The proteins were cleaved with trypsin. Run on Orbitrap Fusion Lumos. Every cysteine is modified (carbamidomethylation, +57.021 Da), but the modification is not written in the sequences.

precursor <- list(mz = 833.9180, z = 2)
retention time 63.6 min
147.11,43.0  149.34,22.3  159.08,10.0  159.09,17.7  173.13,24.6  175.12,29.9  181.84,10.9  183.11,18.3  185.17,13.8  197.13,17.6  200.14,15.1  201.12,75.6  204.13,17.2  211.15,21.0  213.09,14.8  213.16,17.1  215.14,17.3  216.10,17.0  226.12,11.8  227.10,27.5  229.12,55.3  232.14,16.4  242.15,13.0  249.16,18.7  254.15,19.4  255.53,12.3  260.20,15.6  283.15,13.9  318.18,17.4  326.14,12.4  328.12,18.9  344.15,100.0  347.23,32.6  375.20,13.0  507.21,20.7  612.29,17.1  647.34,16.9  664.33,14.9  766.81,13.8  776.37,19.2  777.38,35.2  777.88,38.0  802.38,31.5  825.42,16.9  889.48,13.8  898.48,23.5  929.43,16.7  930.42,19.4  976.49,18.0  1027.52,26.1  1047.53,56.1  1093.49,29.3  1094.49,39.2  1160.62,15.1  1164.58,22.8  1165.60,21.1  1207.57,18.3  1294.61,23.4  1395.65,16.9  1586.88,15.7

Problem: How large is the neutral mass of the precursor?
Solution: 1665.821 Da [(m/z − 1.00728) × 2].

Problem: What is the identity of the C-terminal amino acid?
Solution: K, that is, lysine.

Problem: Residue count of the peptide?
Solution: 15 residues in total.

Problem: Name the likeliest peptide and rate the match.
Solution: DLDYLASLETLDNGK
Chance of being right: 99%

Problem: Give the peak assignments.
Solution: 147.11 y1; 201.12 a2; 204.13 y2; 229.12 b2; 318.18 y3; 326.14 b3-H2O; 344.15 b3; 507.21 b4; 647.34 y6; 776.37 y7; 976.49 y9; 1047.53 y10; 1160.62 y11